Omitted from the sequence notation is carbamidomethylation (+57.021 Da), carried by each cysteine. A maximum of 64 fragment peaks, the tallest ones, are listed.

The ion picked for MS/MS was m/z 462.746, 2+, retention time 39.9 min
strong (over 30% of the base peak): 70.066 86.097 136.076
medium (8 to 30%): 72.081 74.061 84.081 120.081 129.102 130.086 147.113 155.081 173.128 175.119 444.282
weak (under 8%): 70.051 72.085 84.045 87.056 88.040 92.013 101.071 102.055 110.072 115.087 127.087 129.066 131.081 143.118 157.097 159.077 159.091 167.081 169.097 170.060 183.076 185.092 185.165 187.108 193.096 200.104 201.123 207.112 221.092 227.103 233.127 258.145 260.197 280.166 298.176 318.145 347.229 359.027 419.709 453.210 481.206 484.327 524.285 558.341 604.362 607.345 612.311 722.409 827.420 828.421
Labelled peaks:
y1 147.113
y2 260.197
y3 347.229
y4 444.282
y5 607.345
b2 155.081
b3 318.145
b4 481.206
y1-H2O 129.102
y1-NH3 130.086
a2 127.087
a4 453.210
int(PS-CO) 157.097
int(PS-H2O) 167.081
int(SL-CO) 173.128
int(PS) 185.092
int(GY-CO) 193.096
int(SL) 201.123
int(GY) 221.092
int(PSL-H2O) 280.166
int(PSL) 298.176
imm. P 70.066
imm. K-NH3 84.081
imm. L/I 86.097
imm. Y 136.076
Best hit: PGYYPSLK
Certainty: 99%
Share of listed intensity explained: 69% | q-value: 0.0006 | Precursor neutral mass: 923.477 Da

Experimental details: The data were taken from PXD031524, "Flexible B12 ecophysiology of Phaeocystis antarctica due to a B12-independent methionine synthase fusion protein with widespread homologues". The sample derives from Phaeocystis antarctica. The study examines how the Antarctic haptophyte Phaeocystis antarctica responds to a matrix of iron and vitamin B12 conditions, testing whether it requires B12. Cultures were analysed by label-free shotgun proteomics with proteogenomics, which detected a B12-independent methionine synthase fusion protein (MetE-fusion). Protease used: trypsin. Mass spectrometer: Q Exactive.